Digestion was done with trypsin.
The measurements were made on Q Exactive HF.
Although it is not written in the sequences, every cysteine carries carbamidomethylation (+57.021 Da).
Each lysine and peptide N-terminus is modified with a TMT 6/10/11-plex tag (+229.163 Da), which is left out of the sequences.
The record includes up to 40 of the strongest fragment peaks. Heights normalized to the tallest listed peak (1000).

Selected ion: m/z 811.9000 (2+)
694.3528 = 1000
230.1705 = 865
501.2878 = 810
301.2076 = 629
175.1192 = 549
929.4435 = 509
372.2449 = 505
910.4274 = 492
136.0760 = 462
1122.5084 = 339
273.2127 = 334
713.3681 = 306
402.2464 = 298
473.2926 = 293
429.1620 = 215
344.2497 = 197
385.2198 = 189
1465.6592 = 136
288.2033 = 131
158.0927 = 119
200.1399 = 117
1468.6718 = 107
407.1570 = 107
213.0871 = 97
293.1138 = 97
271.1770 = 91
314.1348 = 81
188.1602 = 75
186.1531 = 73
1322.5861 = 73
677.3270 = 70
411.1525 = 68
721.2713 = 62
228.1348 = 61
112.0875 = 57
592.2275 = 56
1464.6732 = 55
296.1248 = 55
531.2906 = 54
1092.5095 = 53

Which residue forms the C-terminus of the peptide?
R, arginine.

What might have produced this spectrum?
- AAEPDTDYENLR | very strong, 99%

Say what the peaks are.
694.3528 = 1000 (y5)
230.1705 = 865 (whole tag)
501.2878 = 810 (b3)
301.2076 = 629 (b1)
175.1192 = 549 (y1)
929.4435 = 509 (b7)
372.2449 = 505 (b2)
910.4274 = 492 (y7)
136.0760 = 462 (immonium Y)
1122.5084 = 339 (y9)
273.2127 = 334 (a1)
713.3681 = 306 (b5)
402.2464 = 298 (y3)
473.2926 = 293 (a3)
429.1620 = 215 (internal PDTD)
344.2497 = 197 (a2)
385.2198 = 189 (y3-NH3)
1465.6592 = 136 (?)
288.2033 = 131 (y2)
158.0927 = 119 (y1-NH3)
200.1399 = 117 (internal NL-CO)
1468.6718 = 107 (?)
407.1570 = 107 (internal YEN)
213.0871 = 97 (internal PD)
293.1138 = 97 (internal YE)
271.1770 = 91 (y2-NH3)
314.1348 = 81 (internal PDT)
188.1602 = 75 (?)
186.1531 = 73 (?)
1322.5861 = 73 (y11)
677.3270 = 70 (y5-NH3)
411.1525 = 68 (?)
721.2713 = 62 (internal PDTDYE)
228.1348 = 61 (internal NL)
112.0875 = 57 (immonium R-NH3)
592.2275 = 56 (internal PDTDY)
1464.6732 = 55 (?)
296.1248 = 55 (internal PDT-H2O)
531.2906 = 54 (y4)
1092.5095 = 53 (b8)

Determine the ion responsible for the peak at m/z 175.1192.
m/z 175.1192 = y1; the last residue (R), charge 1+.

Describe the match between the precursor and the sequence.
The calculated m/z is 811.8966, so the error is +4.2 ppm.

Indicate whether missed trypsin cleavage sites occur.
Missed cleavages: none.

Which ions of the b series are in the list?
b1, b2, b3, b5, b7 and b8.